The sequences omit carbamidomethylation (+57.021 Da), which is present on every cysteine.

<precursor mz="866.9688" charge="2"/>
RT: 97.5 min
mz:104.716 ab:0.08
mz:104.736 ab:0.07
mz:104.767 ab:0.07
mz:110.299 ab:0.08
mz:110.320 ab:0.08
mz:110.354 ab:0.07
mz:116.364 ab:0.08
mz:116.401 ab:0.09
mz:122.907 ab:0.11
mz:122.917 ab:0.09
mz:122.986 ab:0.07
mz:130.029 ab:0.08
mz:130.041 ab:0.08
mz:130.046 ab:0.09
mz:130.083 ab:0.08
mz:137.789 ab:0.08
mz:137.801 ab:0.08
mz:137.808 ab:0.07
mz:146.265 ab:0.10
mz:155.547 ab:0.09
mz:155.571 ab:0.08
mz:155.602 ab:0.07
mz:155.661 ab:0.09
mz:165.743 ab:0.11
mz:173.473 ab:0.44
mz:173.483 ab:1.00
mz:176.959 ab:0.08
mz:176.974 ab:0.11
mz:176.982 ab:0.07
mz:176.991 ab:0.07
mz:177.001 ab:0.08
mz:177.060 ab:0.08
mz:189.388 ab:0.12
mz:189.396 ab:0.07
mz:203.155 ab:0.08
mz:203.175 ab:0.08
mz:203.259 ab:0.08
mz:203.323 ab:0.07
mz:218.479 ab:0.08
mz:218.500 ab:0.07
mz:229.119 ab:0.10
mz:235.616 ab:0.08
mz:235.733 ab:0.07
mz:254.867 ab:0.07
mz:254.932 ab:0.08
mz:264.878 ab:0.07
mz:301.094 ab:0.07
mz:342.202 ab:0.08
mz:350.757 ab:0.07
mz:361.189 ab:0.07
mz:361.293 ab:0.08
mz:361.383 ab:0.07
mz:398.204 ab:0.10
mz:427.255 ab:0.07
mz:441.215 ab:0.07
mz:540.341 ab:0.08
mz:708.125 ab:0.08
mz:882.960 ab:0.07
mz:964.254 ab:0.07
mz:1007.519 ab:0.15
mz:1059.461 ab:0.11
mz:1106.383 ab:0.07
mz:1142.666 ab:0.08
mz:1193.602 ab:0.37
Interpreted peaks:
1007.519  y9
1193.602  y10 +W
229.119  b2 +ID
342.202  b3 +I
540.341  b5 +VV
Top hit: IDIVVWSPEIATYAR
P(correct): 90%
Molecular formula: C81H125N19O23
Calculated monoisotopic mass: 1731.9196 Da
Share of listed intensity explained: 11%
Source protein: Transcription termination/antitermination protein NusA (nusA, Q72EQ9)
Location: 274-288
Observed mass: 1731.923 Da
Order not shown by the fragments: I1-D2, S7-R15

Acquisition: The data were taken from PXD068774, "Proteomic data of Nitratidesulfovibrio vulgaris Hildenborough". The sample was taken from Nitratidesulfovibrio vulgaris str. Hildenborough. Sample conditions: strain: Hildenborough DSM 644; material: whole cell pellet; treatment: no sulfamethoxazole; dose: 0 µM; medium: hydrogen, acetate, sulfate; time: day 31, late stationary phase; extract: tryptic digest of crude extract. Peptides were generated by digestion with trypsin. Which instrument and fragmentation? Orbitrap Fusion and HCD.